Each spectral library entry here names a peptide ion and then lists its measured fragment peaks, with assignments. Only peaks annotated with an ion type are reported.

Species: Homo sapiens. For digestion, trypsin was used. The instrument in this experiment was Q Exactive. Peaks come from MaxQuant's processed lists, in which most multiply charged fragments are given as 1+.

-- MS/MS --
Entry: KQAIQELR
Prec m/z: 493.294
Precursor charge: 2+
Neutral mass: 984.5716
101.071=16 [Imm-Q]
102.055=19 [Imm-E]
175.118=43 [y1]
240.133=12 [b2-NH3]
417.243=10 [y3]
420.240=13 [y7-H2O(2+)]
545.301=26 [y4]
658.387=21 [y5]
729.423=60 [y6]
840.453=17 [y7-NH3]
857.480=91 [y7]
985.575=100 [precursor]
Estimated confidence: confident